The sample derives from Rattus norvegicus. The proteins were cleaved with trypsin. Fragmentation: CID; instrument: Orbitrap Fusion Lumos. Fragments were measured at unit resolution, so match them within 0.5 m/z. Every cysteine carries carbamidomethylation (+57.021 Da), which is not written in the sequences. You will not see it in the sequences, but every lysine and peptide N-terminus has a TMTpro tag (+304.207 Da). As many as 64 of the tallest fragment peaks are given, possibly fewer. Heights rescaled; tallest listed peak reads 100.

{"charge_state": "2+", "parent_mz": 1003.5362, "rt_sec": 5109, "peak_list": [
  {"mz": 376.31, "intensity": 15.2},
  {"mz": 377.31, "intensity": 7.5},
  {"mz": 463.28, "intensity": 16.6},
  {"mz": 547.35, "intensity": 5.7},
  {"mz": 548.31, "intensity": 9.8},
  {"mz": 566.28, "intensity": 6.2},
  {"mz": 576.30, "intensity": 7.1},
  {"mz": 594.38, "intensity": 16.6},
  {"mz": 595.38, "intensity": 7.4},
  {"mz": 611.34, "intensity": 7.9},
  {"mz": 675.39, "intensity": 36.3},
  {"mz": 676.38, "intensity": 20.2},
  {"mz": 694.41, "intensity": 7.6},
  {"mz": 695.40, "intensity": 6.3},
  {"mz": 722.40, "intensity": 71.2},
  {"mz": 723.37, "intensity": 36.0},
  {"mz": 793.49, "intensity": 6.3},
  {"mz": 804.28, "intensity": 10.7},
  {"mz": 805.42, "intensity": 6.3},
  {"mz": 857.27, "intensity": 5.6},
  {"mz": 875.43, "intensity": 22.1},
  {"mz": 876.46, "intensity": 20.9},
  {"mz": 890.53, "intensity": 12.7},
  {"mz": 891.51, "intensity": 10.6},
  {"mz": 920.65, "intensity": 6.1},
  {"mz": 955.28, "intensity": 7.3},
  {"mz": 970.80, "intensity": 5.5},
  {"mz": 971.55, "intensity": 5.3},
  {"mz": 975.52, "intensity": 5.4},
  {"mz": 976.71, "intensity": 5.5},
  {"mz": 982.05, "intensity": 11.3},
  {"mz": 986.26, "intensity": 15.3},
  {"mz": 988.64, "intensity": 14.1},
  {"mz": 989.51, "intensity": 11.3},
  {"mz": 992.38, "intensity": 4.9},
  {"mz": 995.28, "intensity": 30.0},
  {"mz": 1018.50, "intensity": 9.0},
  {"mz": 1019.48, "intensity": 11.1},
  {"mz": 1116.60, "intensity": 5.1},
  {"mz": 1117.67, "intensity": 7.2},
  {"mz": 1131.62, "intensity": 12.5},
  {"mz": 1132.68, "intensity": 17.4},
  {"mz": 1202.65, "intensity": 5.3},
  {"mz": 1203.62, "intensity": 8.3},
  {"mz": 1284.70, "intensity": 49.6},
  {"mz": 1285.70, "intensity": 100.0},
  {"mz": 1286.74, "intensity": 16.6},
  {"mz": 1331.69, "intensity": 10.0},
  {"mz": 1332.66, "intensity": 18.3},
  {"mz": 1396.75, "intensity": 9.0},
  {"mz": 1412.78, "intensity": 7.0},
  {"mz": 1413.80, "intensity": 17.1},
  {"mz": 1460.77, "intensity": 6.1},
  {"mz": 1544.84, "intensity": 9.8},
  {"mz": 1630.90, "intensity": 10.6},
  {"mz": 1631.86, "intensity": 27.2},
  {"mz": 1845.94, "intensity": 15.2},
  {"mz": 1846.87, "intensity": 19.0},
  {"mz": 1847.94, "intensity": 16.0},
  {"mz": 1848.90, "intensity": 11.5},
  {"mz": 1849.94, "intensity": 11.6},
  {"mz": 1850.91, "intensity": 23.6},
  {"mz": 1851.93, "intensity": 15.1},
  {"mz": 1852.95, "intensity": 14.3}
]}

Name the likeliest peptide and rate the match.
ASMQPAQIAEGAGITTR
Conf.: secure

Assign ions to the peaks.
b1 at 376.31, b2 at 463.28, y5 at 547.35, a3 at 566.28, b3-H2O at 576.30, b3 at 594.38, b3 iso1 at 595.38, y7 at 675.39, y7 iso1 at 676.38, a4 at 694.41, b4 at 722.40, b4 iso1 at 723.37, y9 at 875.43, b6 at 890.53, y10 at 988.64, y10 iso1 at 989.51, b7 at 1018.50, y11 at 1116.60, b8 at 1131.62, b9 at 1202.65, y13 at 1284.70, b10 at 1331.69, y14 at 1412.78, y16 at 1630.90

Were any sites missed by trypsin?
Zero.

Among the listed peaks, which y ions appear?
y5, y7, y9, y10, y11, y13, y14 and y16.